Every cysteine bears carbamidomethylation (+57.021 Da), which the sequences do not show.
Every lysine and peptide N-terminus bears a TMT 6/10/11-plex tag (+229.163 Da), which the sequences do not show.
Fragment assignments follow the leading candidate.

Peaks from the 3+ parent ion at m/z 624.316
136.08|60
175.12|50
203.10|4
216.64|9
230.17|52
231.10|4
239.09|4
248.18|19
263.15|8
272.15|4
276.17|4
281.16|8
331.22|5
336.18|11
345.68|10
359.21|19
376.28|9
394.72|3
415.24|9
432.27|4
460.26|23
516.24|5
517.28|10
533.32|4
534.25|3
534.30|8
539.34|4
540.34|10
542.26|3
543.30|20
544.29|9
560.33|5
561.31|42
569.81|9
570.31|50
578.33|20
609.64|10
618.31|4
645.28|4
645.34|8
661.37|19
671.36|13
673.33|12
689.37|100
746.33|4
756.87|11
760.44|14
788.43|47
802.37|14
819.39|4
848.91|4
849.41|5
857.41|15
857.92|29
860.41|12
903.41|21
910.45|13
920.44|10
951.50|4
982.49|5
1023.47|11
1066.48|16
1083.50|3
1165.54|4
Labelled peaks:
* 175.12 = y1 +R
* 331.22 = y2 +R
* 432.27 = y3 +T
* 216.64 = y3^2
* 281.16 = y4^2 +E
* 345.68 = y5^2 +E
* 819.39 = y6 +E
* 920.44 = y7 +T
* 1083.50 = y8 +Y
* 542.26 = y8^2
* 756.87 = y12^2
* 359.21 = b1 +E
* 460.26 = b2 +T
* 561.31 = b3 +T
* 689.37 = b4 +Q
* 788.43 = b5 +V
* 951.50 = b6 +Y
* 848.91 = b12^2
* 415.24 = y3-NH3
* 544.29 = y4-NH3
* 272.15 = y4-H2O^2
* 673.33 = y5-NH3
* 802.37 = y6-NH3
* 903.41 = y7-NH3
* 1066.48 = y8-NH3
* 1165.54 = y9-NH3
* 543.30 = b3-H2O
* 671.36 = b4-H2O
* 533.32 = a3
* 661.37 = a4
* 760.44 = a5
* 618.31 = p-H2O^3
* 203.10 = int TT
* 231.10 = int TE
* 516.24 = int EETR
* 136.08 = Imm-Y
* 230.17 = intact tag
* 849.41 = b12^2+i
Sequences that fit:
1) ETTQVYTEEETRR | 99%
Modified residues: only the fixed ones
Theoretical neutral mass: 1869.9271 Da
Matched intensity: 69%
Bond coverage: 12 of 12
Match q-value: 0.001
Source protein: Plectin (PLEC, Q15149)
Taxon: Homo sapiens
Neutral mass: 1869.926 Da

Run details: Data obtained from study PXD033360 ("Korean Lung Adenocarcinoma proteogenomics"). Organism of origin: Homo sapiens. Recorded for this sample: material: lung tissue; clinical group: never-smoker lung adenocarcinoma without EGFR or ALK alteration; extract: tryptic peptides, high-pH reversed-phase fraction, global proteome; fraction: 24. Digestion enzyme: trypsin. The peptide ions were fragmented by HCD; the mass spectrometer was Q Exactive.